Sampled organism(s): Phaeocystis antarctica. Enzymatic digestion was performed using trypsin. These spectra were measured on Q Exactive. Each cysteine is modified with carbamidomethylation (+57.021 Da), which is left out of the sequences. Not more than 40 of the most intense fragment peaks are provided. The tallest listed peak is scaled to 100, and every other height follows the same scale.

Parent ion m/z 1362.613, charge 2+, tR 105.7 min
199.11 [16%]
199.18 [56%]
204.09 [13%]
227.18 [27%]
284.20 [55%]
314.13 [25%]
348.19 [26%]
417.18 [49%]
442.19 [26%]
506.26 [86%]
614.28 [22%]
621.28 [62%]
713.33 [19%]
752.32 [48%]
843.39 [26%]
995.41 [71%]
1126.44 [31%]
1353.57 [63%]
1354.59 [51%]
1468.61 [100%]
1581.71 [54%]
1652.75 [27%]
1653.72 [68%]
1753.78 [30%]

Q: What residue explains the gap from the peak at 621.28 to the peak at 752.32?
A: The peaks are 131.04 apart, matching methionine (M) with residue mass 131.04.

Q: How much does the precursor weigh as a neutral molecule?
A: 2723.211 Da, found by subtracting 1.00728 from the m/z and multiplying the difference by 2.

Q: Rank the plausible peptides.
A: ILGMDPTDQTAIDNLMNEMDGTSNK
Confidence in the match: almost certain, 99%

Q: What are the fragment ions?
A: [(348.19, "y3+"), (506.26, "y5+"), (621.28, "y6+"), (752.32, "y7+"), (995.41, "y9+"), (1126.44, "y10+"), (1353.57, "y12+"), (1468.61, "y13+"), (1581.71, "y14+"), (1652.75, "y15+"), (1753.78, "y16+"), (227.18, "b2+"), (284.20, "b3+"), (843.39, "b8+"), (199.18, "a2+"), (199.11, "int. PT"), (314.13, "int. DPT"), (417.18, "int. LGMD"), (442.19, "int. PTDQ"), (614.28, "int. PTDQTA")]

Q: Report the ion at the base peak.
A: The ion at m/z 1468.61 is y13+, corresponding to the last 13 residues (DNLMNEMDGTSNK), charge 1+.

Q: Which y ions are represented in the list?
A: y3, y5, y6, y7, y9, y10, y12, y13, y14, y15 and y16.

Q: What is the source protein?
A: phosphopyruvate hydratase (PANT1444_LOCUS16980, A0A7S0F5S4), residues 141 to 165 (not unique: other genes encoding it, 1).

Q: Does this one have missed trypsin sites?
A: Zero.